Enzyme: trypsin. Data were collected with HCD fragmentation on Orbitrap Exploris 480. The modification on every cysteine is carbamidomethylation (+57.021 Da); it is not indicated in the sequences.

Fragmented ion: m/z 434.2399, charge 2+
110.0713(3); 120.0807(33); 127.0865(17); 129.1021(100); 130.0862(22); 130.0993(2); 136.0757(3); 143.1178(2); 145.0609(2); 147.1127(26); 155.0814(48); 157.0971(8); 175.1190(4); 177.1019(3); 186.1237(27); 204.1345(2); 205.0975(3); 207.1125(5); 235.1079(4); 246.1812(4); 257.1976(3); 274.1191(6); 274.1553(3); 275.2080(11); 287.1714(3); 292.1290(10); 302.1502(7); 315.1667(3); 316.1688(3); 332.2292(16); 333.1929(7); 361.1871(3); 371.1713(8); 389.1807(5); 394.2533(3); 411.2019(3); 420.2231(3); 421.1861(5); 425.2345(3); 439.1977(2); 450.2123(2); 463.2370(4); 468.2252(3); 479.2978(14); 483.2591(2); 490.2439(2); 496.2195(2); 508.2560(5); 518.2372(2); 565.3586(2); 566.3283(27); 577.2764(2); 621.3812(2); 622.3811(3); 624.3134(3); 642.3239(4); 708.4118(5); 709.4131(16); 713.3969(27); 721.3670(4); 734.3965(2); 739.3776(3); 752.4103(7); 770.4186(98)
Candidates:
  PGFSFGKK - almost certain, 99%
PTMs: none | Precursor mass error: +0.2 ppm | Bonds covered: 7 of 7 | Neutral mass: 866.465 Da | Peptide ends: one end was not made by the enzyme | Stretches of unproven order: none
Peak identities: 120.0807 [imm F]; 127.0865 [a2]; 129.1021 [y1-18]; 130.0862 [y1-17]; 147.1127 [y1]; 155.0814 [b2]; 177.1019 [int. GF-28]; 186.1237 [int. GK]; 205.0975 [int. GF]; 207.1125 [int. FS-28]; 235.1079 [int. FS]; 257.1976 [y2-18]; 274.1191 [int. GFS-18]; 274.1553 [a3]; 275.2080 [y2]; 292.1290 [int. GFS]; 302.1502 [b3]; 332.2292 [y3]; 333.1929 [int. FGK]; 361.1871 [b7(2+)]; 371.1713 [b4-18]; 389.1807 [b4]; 420.2231 [int. SFGK]; 425.2345 [p-18(2+)]; 439.1977 [int. GFSF]; 479.2978 [y4]; 518.2372 [b5-18]; 566.3283 [y5]; 713.3969 [y6]; 721.3670 [b7]; 752.4103 [y7-18]; 770.4186 [y7]